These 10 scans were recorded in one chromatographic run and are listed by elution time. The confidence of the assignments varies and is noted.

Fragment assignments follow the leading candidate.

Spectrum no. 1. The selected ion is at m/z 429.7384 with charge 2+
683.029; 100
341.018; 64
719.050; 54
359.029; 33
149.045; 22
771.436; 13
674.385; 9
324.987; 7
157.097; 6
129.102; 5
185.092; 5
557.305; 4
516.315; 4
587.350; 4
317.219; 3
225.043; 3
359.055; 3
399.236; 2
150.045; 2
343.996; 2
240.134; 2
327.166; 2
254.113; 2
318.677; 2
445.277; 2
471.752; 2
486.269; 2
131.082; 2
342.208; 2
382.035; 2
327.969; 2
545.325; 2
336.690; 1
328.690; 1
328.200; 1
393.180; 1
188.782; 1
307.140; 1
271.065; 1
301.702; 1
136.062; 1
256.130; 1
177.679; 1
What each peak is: y3 +KAV 317.22, y4 +Q 445.28, y5 +A 516.32, y6 +A 587.35, y7 +S 674.39, y8 +P 771.44, b2 +SP 185.09, y7-H2O++ 328.69, b3-H2O 254.11, b7-NH3++ 327.17, a2 157.10
Assignment: SPSAAQKAV, 90%
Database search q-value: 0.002 | Protein match: RNA-binding motif, single-stranded-interacting protein 2 (RBMS2, Q15434) | Organism: Homo sapiens

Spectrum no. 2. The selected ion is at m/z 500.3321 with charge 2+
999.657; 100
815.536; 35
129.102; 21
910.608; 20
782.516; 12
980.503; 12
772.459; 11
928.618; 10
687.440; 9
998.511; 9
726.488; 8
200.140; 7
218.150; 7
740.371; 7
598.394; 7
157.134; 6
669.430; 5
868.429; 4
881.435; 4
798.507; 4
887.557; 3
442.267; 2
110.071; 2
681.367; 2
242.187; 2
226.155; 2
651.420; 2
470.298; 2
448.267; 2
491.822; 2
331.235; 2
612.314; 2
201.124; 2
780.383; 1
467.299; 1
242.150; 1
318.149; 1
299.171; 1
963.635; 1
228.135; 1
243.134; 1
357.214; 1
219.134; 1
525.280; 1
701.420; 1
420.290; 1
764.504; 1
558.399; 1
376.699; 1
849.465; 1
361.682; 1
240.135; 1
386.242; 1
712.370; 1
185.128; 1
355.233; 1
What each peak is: y2 +KA 218.15, y3 +I 331.24, y5 +KV 558.40, y6 +E 687.44, y7 +K 815.54, y8 +L 928.62, b2 +AL 185.13, b4 +KE 442.27, b6 +KV 669.43, b7 +I 782.52, b8 +K 910.61, y2-H2O 200.14, y2-NH3 201.12, y7-NH3 798.51, b6-H2O 651.42, b7-H2O 764.50, a2 157.13, parent-NH3++ 491.82, parent 999.66, int(EKV) 357.21, int(KEK) 386.24, int(EKVI) 470.30
Assignment: ALKEKVIKA, 99%
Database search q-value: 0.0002 | Protein match: S-adenosylmethionine synthase isoform type-2 (MAT2A, P31153) | Organism: Homo sapiens

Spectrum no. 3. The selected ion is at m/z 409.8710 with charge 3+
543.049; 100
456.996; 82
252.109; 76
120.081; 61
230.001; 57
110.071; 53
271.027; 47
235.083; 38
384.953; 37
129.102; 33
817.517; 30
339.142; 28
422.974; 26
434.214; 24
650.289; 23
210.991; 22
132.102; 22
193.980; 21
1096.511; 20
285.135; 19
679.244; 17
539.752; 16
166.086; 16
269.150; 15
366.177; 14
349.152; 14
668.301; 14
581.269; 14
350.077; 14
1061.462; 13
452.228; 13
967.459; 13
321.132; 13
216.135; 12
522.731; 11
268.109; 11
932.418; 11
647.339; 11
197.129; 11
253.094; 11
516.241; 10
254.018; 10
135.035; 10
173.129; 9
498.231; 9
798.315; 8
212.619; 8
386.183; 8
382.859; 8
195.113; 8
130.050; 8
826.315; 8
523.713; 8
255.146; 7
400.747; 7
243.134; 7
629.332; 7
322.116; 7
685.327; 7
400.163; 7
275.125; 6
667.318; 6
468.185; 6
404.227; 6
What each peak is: y1 +I 132.10, y6 647.34, b2 +NH 252.11, b3 +S 339.14, b4 +I 452.23, b5 +E 581.27, b6 +S 668.30, b9 +KGN 967.46, b10 +E 1096.51, y2-H2O 243.13, y6-H2O 629.33, b2-NH3 235.08, b3-H2O 321.13, b3-NH3 322.12, b4-H2O 434.21, b6-H2O 650.29, b10-H2O++ 539.75, immonium H 110.07
Assignment: NHSIESKGNEI, 99%
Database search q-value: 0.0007 | Protein match: Discoidin, CUB and LCCL domain-containing protein 2 (DCBLD2, Q96PD2) | Organism: Homo sapiens

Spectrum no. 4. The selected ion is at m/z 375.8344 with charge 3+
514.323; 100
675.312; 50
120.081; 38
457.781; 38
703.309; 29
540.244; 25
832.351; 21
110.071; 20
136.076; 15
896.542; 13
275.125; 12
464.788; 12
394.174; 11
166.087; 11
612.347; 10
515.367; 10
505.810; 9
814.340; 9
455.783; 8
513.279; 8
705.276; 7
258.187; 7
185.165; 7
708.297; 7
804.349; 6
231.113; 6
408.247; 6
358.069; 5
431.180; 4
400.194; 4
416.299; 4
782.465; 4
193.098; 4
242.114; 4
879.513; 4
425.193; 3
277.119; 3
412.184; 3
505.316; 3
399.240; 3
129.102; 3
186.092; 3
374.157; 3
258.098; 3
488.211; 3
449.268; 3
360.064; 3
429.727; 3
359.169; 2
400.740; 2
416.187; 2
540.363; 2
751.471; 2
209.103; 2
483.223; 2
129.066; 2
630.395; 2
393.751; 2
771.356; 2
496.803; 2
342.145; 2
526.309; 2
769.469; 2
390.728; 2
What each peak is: y1 +F 166.09, b2 +HH 275.13, b3 +H 412.18, b4 +A 483.22, b4++ 242.11, b5 +G 540.24, b6 +Y 703.31, b7 +E 832.35, y2-NH3 277.12, b3-H2O 394.17, b7-H2O 814.34, a6 675.31, a7 804.35, immonium H 110.07, immonium F 120.08, immonium Y 136.08
Assignment: HHHAGYEQF, 99%
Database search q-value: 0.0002 | Protein match: Lysosome-associated membrane glycoprotein 2 (LAMP2, P13473) | Organism: Homo sapiens

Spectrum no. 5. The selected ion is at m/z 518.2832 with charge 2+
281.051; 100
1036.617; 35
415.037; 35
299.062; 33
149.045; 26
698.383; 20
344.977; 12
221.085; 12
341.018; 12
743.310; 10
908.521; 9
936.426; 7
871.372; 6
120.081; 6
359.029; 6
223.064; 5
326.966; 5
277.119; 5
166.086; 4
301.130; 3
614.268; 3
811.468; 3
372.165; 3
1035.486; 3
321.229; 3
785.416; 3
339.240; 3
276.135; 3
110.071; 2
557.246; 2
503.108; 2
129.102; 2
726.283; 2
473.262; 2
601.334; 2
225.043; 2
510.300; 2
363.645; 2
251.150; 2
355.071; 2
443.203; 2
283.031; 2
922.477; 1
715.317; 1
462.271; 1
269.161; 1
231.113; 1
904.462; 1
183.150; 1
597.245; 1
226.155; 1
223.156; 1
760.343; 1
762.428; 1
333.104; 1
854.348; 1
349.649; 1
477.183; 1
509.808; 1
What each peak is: y2 +HI 269.16, y4 +LQ 510.30, y6 +TS 698.38, y7 +S 785.42, y8 +H 922.48, b2 +IH 251.15, b8 904.46, a2 223.16, immonium H 110.07
Assignment: IHSTSLQHI, 90%
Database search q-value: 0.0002 | Protein match: Transmembrane protein 236 (TMEM236, Q5W0B7) | Organism: Homo sapiens
Another precursor seems to contribute: YHAANGEQF (2+, m/z 518.73): y1 166.09, b2 301.13, b3 372.17, b4 443.20, b5 557.25, b6 614.27, b7 743.31, b8 871.37

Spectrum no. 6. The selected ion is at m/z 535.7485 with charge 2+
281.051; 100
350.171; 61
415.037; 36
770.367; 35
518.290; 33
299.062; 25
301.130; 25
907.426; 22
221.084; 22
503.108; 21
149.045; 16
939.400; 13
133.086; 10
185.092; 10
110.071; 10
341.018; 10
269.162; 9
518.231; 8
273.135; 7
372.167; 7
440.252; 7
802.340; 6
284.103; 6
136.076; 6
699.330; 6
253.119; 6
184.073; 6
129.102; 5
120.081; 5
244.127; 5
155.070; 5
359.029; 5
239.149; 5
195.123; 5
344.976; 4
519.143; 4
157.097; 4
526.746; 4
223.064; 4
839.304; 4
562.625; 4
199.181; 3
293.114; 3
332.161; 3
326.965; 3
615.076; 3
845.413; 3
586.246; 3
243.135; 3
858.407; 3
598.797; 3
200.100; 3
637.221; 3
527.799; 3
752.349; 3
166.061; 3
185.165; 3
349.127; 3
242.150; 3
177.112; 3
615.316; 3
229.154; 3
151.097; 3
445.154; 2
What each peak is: y2 +HL 269.16, y5 +DSD 586.25, y6 +L 699.33, y6++ 350.17, y7 +A 770.37, y8 +H 907.43, b2 +YH 301.13, b3 +A 372.17, b7 802.34, b8 +H 939.40, y7-H2O 752.35, a2 273.14, parent-H2O++ 526.75, immonium H 110.07, immonium Y 136.08
Assignment: YHALDSDHL, 99%
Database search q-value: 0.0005 | Protein match: Hypoxia-inducible factor 1-alpha (HIF1A, Q16665) | Organism: Homo sapiens

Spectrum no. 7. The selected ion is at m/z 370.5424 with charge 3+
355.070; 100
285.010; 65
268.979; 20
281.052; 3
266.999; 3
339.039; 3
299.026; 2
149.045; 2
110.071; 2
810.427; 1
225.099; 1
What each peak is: y6 810.43, immonium H 110.07
Assignment: LVSHIQLHY, 60%

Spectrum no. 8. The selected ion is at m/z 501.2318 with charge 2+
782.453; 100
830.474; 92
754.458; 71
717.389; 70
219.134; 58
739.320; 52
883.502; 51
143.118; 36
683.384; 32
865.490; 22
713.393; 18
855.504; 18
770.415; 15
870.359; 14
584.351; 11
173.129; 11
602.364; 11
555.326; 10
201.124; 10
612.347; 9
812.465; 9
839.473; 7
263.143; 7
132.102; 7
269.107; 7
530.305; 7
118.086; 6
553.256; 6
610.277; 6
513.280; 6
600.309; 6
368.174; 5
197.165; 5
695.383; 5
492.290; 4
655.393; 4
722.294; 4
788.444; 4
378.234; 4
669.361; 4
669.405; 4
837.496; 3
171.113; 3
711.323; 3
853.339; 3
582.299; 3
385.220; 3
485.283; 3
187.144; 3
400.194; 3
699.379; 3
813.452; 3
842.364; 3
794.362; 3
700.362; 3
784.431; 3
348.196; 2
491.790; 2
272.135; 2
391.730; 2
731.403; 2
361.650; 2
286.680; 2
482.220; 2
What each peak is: y1 +L 132.10, y2 +M 263.14, b2 +MH 269.11, b3 +V 368.17, b4 +N 482.22, b5 +A 553.26, b6 +G 610.28, b7 +E 739.32, b8 +M 870.36, b7-NH3 722.29, b7-NH3++ 361.65, b8-NH3 853.34, a7 711.32, a8 842.36
Assignment: MHVNAGEML, 90%
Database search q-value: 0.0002 | Protein match: Folate receptor beta (FOLR2, P14207) | Organism: Homo sapiens
Another precursor seems to contribute: GLIDRQVTV (2+, m/z 500.79): y1 118.09, b2 171.11, y2 219.13, b5 555.33, y5 602.36, b6 683.38, y6 717.39, b7 782.45, y7 830.47, b8 883.50

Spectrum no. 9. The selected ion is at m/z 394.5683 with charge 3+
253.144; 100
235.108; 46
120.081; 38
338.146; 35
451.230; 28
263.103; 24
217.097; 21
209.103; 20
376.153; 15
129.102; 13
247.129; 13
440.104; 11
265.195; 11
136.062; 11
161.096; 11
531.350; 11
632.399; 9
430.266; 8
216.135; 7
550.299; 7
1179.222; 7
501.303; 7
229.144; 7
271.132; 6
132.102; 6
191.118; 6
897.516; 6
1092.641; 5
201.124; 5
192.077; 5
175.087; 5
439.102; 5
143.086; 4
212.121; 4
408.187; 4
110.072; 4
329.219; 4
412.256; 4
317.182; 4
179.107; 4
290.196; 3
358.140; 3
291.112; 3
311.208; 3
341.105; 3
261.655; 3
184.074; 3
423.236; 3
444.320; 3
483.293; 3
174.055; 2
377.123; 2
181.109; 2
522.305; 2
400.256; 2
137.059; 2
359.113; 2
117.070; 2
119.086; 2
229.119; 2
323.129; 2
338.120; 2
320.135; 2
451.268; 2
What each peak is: y1 +L 132.10, y4 +KIA 444.32, y5 +S 531.35, y6 +T 632.40, b2 +AH 209.10, b3 +E 338.15, b4 +L 451.23, b5 +V 550.30, y10-H2O 1092.64, b3-H2O 320.14, a2 181.11, a4 423.24, a5 522.31, int(SKI-H2O) 311.21, int(TSK) 317.18, int(SKI) 329.22, int(SKIA) 400.26, int(TSKI) 430.27, immonium H 110.07
Assignment: AHELVTSKIAL, 99%
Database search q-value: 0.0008

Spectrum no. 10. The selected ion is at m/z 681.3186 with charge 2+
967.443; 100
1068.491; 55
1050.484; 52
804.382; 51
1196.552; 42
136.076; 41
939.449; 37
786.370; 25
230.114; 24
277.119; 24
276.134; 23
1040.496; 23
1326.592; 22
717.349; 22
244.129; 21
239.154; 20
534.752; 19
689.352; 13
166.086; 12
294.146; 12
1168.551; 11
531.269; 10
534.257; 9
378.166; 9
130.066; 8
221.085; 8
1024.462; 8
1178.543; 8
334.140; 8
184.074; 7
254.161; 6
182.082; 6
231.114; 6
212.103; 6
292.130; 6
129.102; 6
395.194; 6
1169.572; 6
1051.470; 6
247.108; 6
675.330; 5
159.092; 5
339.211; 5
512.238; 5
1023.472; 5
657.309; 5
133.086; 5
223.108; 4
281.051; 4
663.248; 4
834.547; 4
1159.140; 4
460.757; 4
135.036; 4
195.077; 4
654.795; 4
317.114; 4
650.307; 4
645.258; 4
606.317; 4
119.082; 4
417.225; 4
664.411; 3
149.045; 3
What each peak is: y1 +F 166.09, y2 +Q 294.15, y3 +T 395.19, b2 +RP 254.16, b3 +Y 417.23, b4 +N 531.27, b5 +W 717.35, b6 +S 804.38, b7 +Y 967.44, b8 +T 1068.49, b8++ 534.75, b9 +Q 1196.55, y2-H2O 276.13, y2-NH3 277.12, y3-NH3 378.17, b6-H2O 786.37, b8-H2O 1050.48, b8-NH3 1051.47, b9-H2O 1178.54, a5 689.35, a7 939.45, a8 1040.50, a9 1168.55, int(TQ-H2O) 212.10, int(TQ) 230.11, immonium Y 136.08, immonium W 159.09
Assignment: RPYNWSYTQF, 99%
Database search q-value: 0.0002 | Protein match: F-box/WD repeat-containing protein 5 (FBXW5, Q969U6) | Organism: Homo sapiens

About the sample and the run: The analysed material came from Homo sapiens. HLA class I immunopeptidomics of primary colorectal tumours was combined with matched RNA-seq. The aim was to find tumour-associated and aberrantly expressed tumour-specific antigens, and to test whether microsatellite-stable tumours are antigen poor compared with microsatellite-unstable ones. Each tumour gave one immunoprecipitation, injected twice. Recorded for this sample: material: primary tumor tissue (colon); clinical group: colorectal adenocarcinoma; extract: HLA class I peptides (W6/32 immunoprecipitation). These peptides were analyzed without prior protease digestion. Mass spectrometer used: Orbitrap Ascend.